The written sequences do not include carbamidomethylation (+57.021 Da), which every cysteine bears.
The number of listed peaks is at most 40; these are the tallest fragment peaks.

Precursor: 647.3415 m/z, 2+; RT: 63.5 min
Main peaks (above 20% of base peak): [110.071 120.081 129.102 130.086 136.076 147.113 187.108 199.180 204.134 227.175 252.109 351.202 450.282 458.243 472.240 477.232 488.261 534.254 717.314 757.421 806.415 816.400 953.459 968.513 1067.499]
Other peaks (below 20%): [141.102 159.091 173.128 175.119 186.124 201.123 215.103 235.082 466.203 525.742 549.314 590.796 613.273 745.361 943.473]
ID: LLNHAQEHFGK - firm, 99%
Modified residues: none; Molecular formula: C58H88N18O16; Matched intensity: 76%; Protein's organism: Bos taurus; Observed mass: 1292.668 Da; Cleavage: one end was not made by the enzyme
Ion assignments:
* 147.113 = y1
* 204.134 = y2
* 351.202 = y3
* 488.261 = y4
* 745.361 = y6
* 816.400 = y7
* 953.459 = y8
* 477.232 = y8^2
* 1067.499 = y9
* 534.254 = y9^2
* 590.796 = y10^2
* 227.175 = b2
* 549.314 = b5
* 806.415 = b7
* 943.473 = b8
* 472.240 = b8^2
* 129.102 = y1-18
* 130.086 = y1-17
* 186.124 = y2-18
* 187.108 = y2-17
* 525.742 = y9-17^2
* 199.180 = a2
* 252.109 = int NH
* 466.203 = int HAQE
* 110.071 = immonium H
* 120.081 = immonium F

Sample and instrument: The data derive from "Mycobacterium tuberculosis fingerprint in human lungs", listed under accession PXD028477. Species in the dataset: Homo sapiens and Mycobacterium tuberculosis H37Rv. The sample: material: exhaled breath condensate; extract: total protein, trypsin digest. Proteins were cut into peptides with trypsin. Spectra from Q Exactive HF-X.